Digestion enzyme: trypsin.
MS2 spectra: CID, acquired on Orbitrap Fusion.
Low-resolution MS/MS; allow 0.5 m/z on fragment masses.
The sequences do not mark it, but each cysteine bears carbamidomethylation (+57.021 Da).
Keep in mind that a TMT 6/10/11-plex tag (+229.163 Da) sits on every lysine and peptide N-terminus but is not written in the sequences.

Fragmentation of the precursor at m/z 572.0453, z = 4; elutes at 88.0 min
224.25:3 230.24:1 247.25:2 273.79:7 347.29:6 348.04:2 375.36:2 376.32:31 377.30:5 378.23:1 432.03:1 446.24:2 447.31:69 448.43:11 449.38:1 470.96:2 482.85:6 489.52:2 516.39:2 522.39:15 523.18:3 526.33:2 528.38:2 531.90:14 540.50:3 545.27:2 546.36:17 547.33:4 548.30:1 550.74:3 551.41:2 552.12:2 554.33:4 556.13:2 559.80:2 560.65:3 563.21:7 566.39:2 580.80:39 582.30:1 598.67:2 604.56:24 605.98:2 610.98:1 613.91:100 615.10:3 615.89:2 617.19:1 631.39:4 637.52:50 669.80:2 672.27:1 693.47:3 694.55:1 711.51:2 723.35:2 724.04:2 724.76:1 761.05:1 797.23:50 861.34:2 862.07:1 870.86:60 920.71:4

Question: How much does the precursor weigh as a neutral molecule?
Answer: The value is 2284.152 Da, the product of (m/z − 1.00728) and 4.

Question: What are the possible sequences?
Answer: FYPHTHNM(+15.99)DGFFVAK (confidence 98%)

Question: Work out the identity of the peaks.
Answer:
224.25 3 y2²⁺
230.24 1 none
247.25 2 none
273.79 7 y3²⁺
347.29 6 y4²⁺
348.04 2 none
375.36 2 none
376.32 31 y1
377.30 5 none
378.23 1 none
432.03 1 none
446.24 2 none
447.31 69 y2
448.43 11 y2+i
449.38 1 none
470.96 2 none
482.85 6 none
489.52 2 none
516.39 2 none
522.39 15 b2-H2O
523.18 3 none
526.33 2 none
528.38 2 y3-H2O
531.90 14 b11³⁺
540.50 3 b2
545.27 2 none
546.36 17 y3
547.33 4 y3+i
548.30 1 none
550.74 3 none
551.41 2 none
552.12 2 none
554.33 4 none
556.13 2 none
559.80 2 none
560.65 3 none
563.21 7 none
566.39 2 none
580.80 39 y8²⁺ or b12³⁺
582.30 1 none
598.67 2 none
604.56 24 none
605.98 2 none
610.98 1 none
613.91 100 b13³⁺
615.10 3 none
615.89 2 none
617.19 1 none
631.39 4 none
637.52 50 none
669.80 2 none
672.27 1 none
693.47 3 y4
694.55 1 y4+i
711.51 2 none
723.35 2 none
724.04 2 none
724.76 1 none
761.05 1 none
797.23 50 b11²⁺
861.34 2 none
862.07 1 none
870.86 60 b12²⁺
920.71 4 none

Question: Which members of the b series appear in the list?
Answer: b2, b11, b12 and b13.

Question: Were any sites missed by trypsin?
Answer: No missed sites.

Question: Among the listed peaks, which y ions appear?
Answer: y1, y2, y3 and y4.